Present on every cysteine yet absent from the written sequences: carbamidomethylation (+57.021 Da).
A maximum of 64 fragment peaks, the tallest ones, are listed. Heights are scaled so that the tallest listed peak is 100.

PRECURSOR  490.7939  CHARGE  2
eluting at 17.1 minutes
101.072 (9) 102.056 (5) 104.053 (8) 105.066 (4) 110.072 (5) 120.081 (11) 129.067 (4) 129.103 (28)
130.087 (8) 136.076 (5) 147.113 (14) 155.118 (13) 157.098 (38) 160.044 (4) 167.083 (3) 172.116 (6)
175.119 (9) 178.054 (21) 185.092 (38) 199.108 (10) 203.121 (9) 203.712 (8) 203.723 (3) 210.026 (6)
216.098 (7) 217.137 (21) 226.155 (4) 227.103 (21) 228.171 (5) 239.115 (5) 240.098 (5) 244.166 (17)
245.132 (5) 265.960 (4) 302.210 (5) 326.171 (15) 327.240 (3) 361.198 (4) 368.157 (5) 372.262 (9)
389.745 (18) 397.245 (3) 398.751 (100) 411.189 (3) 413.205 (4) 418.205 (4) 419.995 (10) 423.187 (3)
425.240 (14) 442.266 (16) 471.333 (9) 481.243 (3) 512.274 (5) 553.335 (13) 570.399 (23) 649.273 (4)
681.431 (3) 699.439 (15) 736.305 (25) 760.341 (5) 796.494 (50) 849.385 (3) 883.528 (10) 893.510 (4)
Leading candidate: PSPEVVKPK [very high, 99%]
Modifications: none
Mass error: +3.1 ppm
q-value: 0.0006
Precursor neutral mass: 979.573 Da
Explained peaks:
101.072 (9)[?] 102.056 (5)[immonium E] 104.053 (8)[?] 105.066 (4)[?] 110.072 (5)[?] 120.081 (11)[?] 129.067 (4)[?] 129.103 (28)[y1-H2O+]
130.087 (8)[y1-NH3+] 136.076 (5)[?] 147.113 (14)[y1+] 155.118 (13)[?] 157.098 (38)[a2+] 160.044 (4)[?] 167.083 (3)[b2-H2O+] 172.116 (6)[?]
175.119 (9)[?] 178.054 (21)[?] 185.092 (38)[b2+] 199.108 (10)[int PE-CO] 203.121 (9)[?] 203.712 (8)[?] 203.723 (3)[?] 210.026 (6)[?]
216.098 (7)[?] 217.137 (21)[?] 226.155 (4)[y2-H2O+] 227.103 (21)[int PE] 228.171 (5)[int VK] 239.115 (5)[?] 240.098 (5)[?] 244.166 (17)[y2+]
245.132 (5)[?] 265.960 (4)[?] 302.210 (5)[?] 326.171 (15)[int PEV] 327.240 (3)[int VVK] 361.198 (4)[?] 368.157 (5)[?] 372.262 (9)[y3+]
389.745 (18)[y7-H2O++] 397.245 (3)[?] 398.751 (100)[y7++] 411.189 (3)[b4+] 413.205 (4)[int SPEV] 418.205 (4)[?] 419.995 (10)[?] 423.187 (3)[?]
425.240 (14)[int PEVV] 442.266 (16)[y8++] 471.333 (9)[y4+] 481.243 (3)[?] 512.274 (5)[?] 553.335 (13)[int PEVVK] 570.399 (23)[y5+] 649.273 (4)[?]
681.431 (3)[y6-H2O+] 699.439 (15)[y6+] 736.305 (25)[?] 760.341 (5)[?] 796.494 (50)[y7+] 849.385 (3)[?] 883.528 (10)[y8+] 893.510 (4)[?]

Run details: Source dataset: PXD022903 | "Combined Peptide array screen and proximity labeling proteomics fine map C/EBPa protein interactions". Sample origin: Homo sapiens. Recorded for this sample: strain: NB4; material: cells; extract: neutravidin pulldown of biotinylated proteins; method: BioID, label-free DDA, Q Exactive HF-X. The digesting enzyme was trypsin. Which fragmentation method? HCD.